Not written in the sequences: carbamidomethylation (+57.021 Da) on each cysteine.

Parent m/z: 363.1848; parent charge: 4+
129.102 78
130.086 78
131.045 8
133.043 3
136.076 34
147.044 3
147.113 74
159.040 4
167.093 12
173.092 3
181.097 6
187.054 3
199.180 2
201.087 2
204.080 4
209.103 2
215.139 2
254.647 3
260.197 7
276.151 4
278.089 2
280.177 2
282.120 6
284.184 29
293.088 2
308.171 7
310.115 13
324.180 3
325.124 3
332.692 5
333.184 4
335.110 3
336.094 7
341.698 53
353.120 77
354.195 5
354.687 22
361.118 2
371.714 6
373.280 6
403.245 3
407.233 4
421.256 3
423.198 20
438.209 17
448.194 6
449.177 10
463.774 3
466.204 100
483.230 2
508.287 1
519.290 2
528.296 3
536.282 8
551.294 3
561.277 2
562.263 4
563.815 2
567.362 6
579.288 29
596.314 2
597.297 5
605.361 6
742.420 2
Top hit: YCAEIAHGVSSKK
Estimated probability: 99%
Molecular formula: C62H100N18O20S
Cleavages seen: 7 of 12
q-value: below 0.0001
Protein: 60S ribosomal protein L32 (LOC113505587, A0A7E5WVI9)
Peak labels: 129.10 y1-H2O+, 130.09 y1-NH3+, 133.04 imm C(cam), 136.08 imm Y, 147.11 y1+, 361.12 CAE internal, 371.71 y7++, 407.23 y8++, 463.77 y9++, 519.29 y10-H2O++, 528.30 y10++, 563.82 y11++, 605.36 y6+, 742.42 y7+

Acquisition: Sample source (organism): Trichoplusia ni. The sample: strain: High Five cells; material: purified recombinant human UBR4/KCMF1/CALM1 complex with copurified insect proteins; extract: HisTrap affinity and size-exclusion purification. Digestion: trypsin. These are HCD spectra acquired on Orbitrap Exploris 480.